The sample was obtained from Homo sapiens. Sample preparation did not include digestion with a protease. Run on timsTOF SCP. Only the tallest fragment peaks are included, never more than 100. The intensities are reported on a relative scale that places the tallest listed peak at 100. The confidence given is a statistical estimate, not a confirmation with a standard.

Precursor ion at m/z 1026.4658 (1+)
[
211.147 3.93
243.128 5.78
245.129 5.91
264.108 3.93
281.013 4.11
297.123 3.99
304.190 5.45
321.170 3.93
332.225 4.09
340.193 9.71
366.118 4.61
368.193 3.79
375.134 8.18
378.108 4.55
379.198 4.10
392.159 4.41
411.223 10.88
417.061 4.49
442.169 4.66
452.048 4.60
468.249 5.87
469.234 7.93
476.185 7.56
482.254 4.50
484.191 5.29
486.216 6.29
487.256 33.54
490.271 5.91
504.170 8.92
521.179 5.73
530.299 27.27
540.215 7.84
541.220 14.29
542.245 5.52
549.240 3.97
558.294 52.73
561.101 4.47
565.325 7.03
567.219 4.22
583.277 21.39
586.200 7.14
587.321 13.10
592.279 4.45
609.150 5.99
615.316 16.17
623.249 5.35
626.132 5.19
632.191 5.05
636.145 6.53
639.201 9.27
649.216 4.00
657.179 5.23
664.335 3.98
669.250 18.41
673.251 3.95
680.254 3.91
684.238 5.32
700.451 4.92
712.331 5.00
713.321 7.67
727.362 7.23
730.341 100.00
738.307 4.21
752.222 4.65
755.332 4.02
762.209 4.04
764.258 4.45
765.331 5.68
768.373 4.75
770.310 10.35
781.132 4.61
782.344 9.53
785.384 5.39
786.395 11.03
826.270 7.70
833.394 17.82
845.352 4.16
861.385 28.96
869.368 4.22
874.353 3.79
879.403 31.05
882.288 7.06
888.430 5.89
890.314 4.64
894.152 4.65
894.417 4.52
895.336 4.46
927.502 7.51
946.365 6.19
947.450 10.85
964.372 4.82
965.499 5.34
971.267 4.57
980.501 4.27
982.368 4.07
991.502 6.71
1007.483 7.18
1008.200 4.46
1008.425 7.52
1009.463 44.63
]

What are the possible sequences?
FPIEAGDMF
Match confidence: 0.99

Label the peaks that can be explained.
int(PI) 211.147 | b2 245.129 | y2 297.123 | int(PIE) 340.193 | int(AGDM) 375.134 | int(PIEA) 411.223 | int(PIEAG) 468.249 | b4 487.256 | a5 530.299 | y5 540.215 | b5 558.294 | int(PIEAGD) 583.277 | a6 587.321 | b6 615.316 | y6 669.250 | b7-H2O 712.331 | b7 730.341 | y7 782.344 | a8 833.394 | b8 861.385 | y8 879.403

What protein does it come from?
PDZ and LIM domain protein 5 (PDLIM5, Q96HC4), residues 543 to 551.

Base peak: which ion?
You are looking at b7 at m/z 730.341, which corresponds to the first 7 residues (FPIEAGD), charge 1+.

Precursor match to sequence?
Using the theoretical m/z of 1026.4601, one obtains an error of +5.6 ppm.

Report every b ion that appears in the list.
b2, b4, b5, b6, b7 and b8.